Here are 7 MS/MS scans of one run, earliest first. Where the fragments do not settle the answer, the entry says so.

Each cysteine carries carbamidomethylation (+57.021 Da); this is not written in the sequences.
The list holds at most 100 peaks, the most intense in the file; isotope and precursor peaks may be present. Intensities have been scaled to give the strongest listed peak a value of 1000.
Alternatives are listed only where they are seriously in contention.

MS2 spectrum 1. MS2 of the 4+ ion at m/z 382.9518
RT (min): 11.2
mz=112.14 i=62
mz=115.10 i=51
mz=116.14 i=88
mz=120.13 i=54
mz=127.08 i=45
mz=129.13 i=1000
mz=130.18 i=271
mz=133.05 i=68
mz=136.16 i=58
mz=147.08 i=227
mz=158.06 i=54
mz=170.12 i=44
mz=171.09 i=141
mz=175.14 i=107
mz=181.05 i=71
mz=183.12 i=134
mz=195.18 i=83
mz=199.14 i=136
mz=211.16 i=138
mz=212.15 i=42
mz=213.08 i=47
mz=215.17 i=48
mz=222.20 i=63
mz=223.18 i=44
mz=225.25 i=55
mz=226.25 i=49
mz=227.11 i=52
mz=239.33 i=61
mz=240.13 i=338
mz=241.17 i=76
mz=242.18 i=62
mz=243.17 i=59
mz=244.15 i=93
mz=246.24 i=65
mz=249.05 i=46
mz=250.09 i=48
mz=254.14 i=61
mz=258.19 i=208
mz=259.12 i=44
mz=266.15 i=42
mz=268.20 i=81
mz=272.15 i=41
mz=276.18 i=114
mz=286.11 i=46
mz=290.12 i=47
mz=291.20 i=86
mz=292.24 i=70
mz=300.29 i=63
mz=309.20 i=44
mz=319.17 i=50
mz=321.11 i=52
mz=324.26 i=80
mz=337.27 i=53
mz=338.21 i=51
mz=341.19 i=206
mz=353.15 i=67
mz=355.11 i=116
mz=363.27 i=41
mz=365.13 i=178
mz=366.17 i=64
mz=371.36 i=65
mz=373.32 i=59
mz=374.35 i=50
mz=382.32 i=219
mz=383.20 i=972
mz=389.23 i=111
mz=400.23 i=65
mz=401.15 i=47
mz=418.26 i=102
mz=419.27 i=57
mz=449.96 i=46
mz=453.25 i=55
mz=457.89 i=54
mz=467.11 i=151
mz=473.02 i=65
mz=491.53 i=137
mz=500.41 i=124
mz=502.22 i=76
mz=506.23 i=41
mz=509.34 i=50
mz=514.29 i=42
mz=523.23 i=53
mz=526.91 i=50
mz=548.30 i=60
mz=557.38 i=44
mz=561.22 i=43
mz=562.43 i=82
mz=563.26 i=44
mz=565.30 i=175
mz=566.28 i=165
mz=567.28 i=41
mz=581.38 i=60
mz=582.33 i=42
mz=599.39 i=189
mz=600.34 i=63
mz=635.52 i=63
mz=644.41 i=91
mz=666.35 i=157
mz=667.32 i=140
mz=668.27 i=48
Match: KEYTTAFGLEELK
ID confidence: 0.95
Cleavages seen: 5 of 12
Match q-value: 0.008
Organism: Homo sapiens
Matched peaks: y1 (147.08) | y3 (389.23) | y3++ (195.18) | y7++ (418.26) | b2 (258.19) | b3++ (211.16) | y1-H2O (129.13) | b2-H2O (240.13) | F immonium (120.13) | Y immonium (136.16)

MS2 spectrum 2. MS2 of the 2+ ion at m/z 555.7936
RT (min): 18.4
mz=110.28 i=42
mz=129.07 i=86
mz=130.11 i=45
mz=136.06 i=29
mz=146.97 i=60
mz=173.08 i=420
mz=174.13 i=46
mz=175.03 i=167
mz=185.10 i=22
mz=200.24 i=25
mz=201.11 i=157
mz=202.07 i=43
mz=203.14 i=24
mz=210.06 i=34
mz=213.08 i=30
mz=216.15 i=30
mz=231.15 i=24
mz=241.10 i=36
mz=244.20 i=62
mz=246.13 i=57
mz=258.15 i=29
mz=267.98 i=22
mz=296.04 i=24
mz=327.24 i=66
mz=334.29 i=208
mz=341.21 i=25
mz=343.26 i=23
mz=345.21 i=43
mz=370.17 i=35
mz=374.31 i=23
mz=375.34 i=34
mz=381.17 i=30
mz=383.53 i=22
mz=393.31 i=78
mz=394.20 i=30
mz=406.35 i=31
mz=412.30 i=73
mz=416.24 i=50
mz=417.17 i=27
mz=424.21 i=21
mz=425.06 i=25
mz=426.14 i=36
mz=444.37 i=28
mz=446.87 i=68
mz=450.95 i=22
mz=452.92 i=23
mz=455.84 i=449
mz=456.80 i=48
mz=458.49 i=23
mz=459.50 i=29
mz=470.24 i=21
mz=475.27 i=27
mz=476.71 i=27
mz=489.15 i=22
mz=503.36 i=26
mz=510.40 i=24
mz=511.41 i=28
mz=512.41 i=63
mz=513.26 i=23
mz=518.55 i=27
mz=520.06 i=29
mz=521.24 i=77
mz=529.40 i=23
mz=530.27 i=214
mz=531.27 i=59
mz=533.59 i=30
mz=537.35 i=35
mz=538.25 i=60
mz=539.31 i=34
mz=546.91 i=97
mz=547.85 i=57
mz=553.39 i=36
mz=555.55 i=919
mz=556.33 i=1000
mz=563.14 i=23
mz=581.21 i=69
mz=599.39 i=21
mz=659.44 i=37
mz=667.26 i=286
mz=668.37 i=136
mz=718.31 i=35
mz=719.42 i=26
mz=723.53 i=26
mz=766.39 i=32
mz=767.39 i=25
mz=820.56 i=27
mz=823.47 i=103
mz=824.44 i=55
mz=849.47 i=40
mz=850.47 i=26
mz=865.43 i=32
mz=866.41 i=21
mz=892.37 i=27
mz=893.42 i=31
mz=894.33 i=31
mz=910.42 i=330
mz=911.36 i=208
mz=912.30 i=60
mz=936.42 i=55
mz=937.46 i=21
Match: EASHRNQLR
ID confidence: 0.95
Cleavages seen: 6 of 8
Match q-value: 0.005
Organism: Homo sapiens
Matched peaks: y1 (175.03) | y3 (416.24) | y4 (530.27) | y6 (823.47) | y7 (910.42) | y7++ (455.84) | b2 (201.11) | b4 (425.06) | b5 (581.21) | b8 (936.42) | y7-NH3 (893.42) | y7-H2O++ (446.87) | b5-H2O (563.14) | a2 (173.08) | precursor-H2O++ (546.91) | y4 isotope (531.27) | y6 isotope (824.44) | y7 isotope (911.36) | b8 isotope (937.46)

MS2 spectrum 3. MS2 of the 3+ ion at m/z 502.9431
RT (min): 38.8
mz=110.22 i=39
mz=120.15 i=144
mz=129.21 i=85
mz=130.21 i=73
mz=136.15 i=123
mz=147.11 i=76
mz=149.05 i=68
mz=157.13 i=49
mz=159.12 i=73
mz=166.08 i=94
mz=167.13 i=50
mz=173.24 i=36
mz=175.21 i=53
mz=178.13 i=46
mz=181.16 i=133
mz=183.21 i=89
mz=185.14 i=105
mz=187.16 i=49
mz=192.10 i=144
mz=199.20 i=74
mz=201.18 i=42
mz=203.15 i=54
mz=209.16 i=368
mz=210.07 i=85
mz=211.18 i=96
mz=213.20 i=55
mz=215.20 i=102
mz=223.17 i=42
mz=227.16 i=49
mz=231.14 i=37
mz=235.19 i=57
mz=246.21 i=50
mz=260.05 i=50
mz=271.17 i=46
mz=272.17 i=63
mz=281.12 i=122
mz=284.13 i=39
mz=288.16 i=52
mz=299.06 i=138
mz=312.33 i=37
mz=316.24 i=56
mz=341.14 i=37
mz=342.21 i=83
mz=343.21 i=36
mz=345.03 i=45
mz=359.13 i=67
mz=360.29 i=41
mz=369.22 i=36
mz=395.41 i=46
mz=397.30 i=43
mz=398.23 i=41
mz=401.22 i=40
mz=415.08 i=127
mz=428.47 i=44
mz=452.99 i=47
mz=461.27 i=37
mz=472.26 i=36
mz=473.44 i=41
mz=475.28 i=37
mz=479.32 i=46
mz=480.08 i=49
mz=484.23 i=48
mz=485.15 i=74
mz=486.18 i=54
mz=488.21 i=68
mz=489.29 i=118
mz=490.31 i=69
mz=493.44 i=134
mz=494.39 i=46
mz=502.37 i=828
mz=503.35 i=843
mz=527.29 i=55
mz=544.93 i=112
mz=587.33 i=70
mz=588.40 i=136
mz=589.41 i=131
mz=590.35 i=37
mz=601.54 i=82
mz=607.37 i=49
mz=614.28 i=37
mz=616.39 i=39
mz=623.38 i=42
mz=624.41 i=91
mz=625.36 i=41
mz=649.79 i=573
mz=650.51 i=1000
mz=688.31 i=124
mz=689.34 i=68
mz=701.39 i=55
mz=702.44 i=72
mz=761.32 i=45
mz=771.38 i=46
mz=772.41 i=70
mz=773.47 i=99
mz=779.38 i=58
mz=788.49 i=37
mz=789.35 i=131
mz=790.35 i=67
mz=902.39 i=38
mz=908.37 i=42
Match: AHPLMFWPVRPR
ID confidence: 0.99
Cleavages seen: 7 of 11
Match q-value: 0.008
Organism: Homo sapiens
Matched peaks: y1 (175.21) | y2 (272.17) | y4 (527.29) | y5 (624.41) | y8++ (544.93) | y9++ (601.54) | y10++ (649.79) | b2 (209.16) | a2 (181.16) | H immonium (110.22) | F immonium (120.15) | W immonium (159.12) | y5 isotope (625.36)

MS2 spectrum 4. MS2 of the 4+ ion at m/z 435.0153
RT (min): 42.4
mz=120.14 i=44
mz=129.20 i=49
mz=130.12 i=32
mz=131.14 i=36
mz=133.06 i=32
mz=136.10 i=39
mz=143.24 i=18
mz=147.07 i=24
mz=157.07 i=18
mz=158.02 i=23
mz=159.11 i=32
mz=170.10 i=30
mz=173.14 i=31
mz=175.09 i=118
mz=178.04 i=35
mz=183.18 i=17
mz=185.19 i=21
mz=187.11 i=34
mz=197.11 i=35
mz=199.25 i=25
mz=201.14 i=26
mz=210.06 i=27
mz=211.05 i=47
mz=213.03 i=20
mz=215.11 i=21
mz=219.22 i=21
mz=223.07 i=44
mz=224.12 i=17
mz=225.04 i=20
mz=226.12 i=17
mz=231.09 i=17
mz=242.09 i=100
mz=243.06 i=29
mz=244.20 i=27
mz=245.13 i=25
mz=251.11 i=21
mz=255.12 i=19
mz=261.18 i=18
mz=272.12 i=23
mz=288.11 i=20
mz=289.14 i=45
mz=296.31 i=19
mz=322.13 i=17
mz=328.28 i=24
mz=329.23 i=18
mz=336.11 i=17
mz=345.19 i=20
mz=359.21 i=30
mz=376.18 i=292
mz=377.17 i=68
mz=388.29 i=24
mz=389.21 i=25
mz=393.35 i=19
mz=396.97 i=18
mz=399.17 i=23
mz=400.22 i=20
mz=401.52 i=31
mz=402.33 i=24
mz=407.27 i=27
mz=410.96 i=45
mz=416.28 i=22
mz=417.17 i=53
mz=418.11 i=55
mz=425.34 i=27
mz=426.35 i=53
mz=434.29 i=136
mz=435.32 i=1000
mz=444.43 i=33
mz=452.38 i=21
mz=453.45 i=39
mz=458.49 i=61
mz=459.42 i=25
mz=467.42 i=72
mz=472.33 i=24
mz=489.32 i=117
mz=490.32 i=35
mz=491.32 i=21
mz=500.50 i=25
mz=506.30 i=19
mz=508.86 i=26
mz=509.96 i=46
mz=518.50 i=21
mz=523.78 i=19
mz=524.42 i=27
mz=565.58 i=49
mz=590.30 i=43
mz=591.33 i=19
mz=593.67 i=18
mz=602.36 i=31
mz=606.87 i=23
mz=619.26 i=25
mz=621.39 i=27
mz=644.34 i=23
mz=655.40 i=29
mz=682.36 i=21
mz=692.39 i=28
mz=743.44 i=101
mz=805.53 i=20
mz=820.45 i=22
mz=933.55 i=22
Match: LQLKHLSLLTTLSNR
ID confidence: 0.99
Cleavages seen: 10 of 14
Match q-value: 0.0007
Organism: Homo sapiens
Matched peaks: y1 (175.09) | y2 (289.14) | y3 (376.18) | y4 (489.32) | y5 (590.30) | y12++ (692.39) | b2 (242.09) | b7 (820.45) | b7++ (410.96) | b8 (933.55) | b8++ (467.42) | b9++ (523.78) | y1-H2O (157.07) | y2-NH3 (272.12) | b5-H2O (602.36) | y3 isotope (377.17) | y4 isotope (490.32) | y5 isotope (591.33)

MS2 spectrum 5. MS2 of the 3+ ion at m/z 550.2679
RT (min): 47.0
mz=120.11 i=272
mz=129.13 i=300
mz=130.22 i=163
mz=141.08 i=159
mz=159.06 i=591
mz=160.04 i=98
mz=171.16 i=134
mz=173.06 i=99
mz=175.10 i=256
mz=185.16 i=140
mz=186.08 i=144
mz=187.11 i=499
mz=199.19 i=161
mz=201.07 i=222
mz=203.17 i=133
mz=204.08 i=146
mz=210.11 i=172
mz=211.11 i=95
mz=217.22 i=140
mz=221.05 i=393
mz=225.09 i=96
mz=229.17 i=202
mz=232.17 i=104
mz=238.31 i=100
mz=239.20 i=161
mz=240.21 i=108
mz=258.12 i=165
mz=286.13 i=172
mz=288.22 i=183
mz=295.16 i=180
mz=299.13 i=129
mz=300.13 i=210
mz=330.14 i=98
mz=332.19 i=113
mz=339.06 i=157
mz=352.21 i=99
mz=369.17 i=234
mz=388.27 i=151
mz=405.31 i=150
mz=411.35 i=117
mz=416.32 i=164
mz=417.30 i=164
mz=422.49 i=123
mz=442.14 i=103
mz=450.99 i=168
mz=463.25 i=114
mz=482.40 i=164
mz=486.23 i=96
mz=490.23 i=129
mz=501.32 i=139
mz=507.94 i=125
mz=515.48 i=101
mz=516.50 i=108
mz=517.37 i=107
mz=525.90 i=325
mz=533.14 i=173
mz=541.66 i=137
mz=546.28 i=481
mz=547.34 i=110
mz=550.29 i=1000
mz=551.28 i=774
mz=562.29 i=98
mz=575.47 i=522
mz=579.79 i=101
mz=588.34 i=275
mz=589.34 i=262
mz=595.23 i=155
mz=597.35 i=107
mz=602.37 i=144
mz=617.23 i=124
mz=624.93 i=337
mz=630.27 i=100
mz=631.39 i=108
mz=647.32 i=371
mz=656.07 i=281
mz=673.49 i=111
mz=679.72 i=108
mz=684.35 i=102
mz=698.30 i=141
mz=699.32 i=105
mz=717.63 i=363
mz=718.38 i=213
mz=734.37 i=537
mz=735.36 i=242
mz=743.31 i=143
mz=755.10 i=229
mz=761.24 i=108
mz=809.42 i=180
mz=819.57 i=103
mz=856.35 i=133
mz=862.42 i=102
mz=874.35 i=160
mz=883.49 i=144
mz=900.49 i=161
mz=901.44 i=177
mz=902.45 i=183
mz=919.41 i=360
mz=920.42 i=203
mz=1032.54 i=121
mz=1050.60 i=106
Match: unassigned

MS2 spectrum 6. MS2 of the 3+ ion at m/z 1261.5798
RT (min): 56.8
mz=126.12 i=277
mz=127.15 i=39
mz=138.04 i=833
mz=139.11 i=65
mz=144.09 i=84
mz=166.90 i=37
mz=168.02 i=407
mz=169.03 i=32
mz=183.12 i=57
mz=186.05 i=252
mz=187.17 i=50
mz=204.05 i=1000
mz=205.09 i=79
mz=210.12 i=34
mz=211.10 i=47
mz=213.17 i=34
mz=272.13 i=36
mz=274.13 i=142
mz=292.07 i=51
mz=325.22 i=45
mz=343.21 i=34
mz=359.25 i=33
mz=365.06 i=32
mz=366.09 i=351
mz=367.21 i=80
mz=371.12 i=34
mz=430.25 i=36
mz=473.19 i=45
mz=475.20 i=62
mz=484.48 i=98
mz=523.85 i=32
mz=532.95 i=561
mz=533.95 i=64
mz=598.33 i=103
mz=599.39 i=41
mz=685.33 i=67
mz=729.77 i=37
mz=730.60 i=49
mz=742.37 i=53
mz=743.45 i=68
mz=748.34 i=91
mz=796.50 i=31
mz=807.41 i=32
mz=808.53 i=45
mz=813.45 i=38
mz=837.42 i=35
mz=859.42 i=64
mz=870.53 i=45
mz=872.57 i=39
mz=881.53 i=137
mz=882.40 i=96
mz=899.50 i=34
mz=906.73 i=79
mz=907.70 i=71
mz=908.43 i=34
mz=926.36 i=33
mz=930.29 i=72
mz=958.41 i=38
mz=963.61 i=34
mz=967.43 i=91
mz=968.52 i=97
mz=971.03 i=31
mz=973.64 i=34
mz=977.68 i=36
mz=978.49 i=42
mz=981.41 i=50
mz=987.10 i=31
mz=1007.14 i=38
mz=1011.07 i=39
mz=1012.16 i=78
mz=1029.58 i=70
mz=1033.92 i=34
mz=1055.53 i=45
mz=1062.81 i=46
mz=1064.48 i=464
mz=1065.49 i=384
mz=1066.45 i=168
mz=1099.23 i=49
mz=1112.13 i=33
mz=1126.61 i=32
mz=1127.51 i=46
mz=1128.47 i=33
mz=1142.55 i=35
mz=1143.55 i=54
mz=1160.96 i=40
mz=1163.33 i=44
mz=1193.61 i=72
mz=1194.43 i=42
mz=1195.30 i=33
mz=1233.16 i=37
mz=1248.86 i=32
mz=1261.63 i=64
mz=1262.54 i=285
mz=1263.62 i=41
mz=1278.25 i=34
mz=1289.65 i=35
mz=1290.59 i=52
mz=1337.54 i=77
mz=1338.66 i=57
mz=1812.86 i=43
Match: FPGIRPEEEAYGEDGNPLPDFDGSEPPGAGSPASAPR
ID confidence: 0.98
Cleavages seen: 16 of 36
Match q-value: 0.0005
Organism: Homo sapiens
Matched peaks: y2 (272.13) | y4 (430.25) | y6 (598.33) | y7 (685.33) | y8 (742.37) | y9 (813.45) | y10 (870.53) | y11 (967.43) | y11++ (484.48) | y12 (1064.48) | y12++ (532.95) | y13 (1193.61) | y15 (1337.54) | b8 (926.36) | b9 (1055.53) | b10 (1126.61) | b11 (1289.65) | b16++ (881.53) | y3-H2O (325.22) | b8-H2O (908.43) | a3 (274.13) | y6 isotope (599.39) | y12 isotope (1065.49) | y13 isotope (1194.43) | y15 isotope (1338.66)

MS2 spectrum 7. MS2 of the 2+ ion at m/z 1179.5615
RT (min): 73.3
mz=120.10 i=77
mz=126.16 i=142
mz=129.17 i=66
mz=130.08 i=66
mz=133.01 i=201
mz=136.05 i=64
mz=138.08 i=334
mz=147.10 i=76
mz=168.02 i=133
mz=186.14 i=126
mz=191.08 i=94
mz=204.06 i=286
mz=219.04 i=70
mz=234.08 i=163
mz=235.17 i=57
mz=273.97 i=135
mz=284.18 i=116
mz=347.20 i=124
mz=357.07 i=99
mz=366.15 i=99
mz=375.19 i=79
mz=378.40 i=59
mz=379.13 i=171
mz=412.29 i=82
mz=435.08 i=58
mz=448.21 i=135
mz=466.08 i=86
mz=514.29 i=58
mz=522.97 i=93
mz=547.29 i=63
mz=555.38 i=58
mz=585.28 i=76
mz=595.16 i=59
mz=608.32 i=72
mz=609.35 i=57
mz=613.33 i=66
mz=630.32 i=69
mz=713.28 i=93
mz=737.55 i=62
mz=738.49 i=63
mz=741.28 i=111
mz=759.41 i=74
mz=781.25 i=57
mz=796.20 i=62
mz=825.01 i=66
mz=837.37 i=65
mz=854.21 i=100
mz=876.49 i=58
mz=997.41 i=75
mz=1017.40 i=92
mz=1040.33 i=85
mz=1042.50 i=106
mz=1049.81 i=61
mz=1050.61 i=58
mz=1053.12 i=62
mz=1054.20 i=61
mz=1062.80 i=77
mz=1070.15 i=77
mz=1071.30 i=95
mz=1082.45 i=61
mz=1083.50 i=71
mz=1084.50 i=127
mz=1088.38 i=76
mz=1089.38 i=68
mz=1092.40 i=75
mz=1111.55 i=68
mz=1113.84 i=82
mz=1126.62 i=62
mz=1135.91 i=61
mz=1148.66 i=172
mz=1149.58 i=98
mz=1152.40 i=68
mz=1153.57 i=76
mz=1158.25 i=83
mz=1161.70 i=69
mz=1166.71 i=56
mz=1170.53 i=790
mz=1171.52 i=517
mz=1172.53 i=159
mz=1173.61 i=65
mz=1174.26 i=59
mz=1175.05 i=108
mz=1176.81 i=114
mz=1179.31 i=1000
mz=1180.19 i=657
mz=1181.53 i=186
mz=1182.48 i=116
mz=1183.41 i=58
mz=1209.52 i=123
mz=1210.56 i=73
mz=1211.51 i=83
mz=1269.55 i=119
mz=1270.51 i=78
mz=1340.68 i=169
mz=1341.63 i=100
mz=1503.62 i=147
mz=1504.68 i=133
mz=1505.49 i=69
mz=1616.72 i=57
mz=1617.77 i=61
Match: HNDNIM(ox)LTKSGHMFHIDFGK
ID confidence: 0.90
Cleavages seen: 6 of 19
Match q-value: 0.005
Organism: Homo sapiens
Matched peaks: y1 (147.10) | y2 (204.06) | y4 (466.08) | b6 (741.28) | b7 (854.21) | b9 (1083.50) | y1-NH3 (130.08) | y2-H2O (186.14) | y4-H2O (448.21) | b2-H2O (234.08) | b7-NH3 (837.37) | b10-H2O (1152.40) | b10-NH3 (1153.57) | b11-H2O (1209.52) | a6 (713.28) | F immonium (120.10)

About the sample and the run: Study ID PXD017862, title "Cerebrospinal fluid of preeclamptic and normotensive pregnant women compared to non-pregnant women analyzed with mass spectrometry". The biological source of the sample is Homo sapiens. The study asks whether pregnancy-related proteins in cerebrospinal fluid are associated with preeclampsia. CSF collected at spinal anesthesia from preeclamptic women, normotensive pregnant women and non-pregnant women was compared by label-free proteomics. CSF (1 mL) taken before anesthetic administration, centrifuged within one hour, stored at -80 °C; label-free LC-MS/MS on an Orbitrap Fusion Lumos. Proteolysis: trypsin. The fragmentation method was HCD, and the measurements were made on Orbitrap Fusion Lumos. The fragment scans are low resolution (about ±0.5 m/z).